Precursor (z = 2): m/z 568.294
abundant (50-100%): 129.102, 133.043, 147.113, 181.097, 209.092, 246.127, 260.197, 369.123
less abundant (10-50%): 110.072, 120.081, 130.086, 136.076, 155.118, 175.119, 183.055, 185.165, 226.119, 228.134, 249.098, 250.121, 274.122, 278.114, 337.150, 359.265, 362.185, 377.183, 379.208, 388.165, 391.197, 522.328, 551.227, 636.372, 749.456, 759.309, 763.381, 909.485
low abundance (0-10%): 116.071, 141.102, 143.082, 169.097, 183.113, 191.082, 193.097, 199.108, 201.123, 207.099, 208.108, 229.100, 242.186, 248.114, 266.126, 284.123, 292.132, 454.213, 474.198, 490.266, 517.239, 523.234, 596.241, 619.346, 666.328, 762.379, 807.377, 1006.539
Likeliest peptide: EPC(cam)INYVLK
Confidence: confident
Modifications: carbamidomethylation on C3
Molecular formula: C51H82N12O15S
Monoisotopic mass: 1134.5743 Da
Matched intensity: 67%
Backbone bonds with an ion: 8 of 8
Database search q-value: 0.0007
Order not shown by the fragments: none
Fragment ions:
b3-H2O	369.123
y1	147.113
immonium C(cam)	133.043
y2	260.197
b2-H2O	209.092
y1-H2O	129.102
int. C(cam)I-CO	246.127
y1-NH3	130.086
y5	636.372
int. NYV	377.183
int. NY	278.114
immonium Y	136.076
y3	359.265
int. C(cam)IN	388.165
int. INY	391.197
y7	909.485
y6	749.456
y4	522.328
b6-H2O	759.309
int. C(cam)INY	551.227
int. IN	228.134
int. C(cam)I	274.122
int. NY-CO	250.121
y2-H2O	242.186
int. INYV	490.266
a2	199.108
y5-NH3	619.346
y8	1006.539

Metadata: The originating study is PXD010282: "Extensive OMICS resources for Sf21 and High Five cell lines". Organisms in this study: Spodoptera frugiperda and Trichoplusia ni. Experimental condition: strain: Sf21; material: cells; extract: tryptic peptides, high pH reversed-phase prefractionated; method: MaxQuant Andromeda peak list, HCD FTMS. Protease: trypsin. These are deconvoluted peaks, so an ion of higher charge, the precursor included, can appear at its 1+ m/z.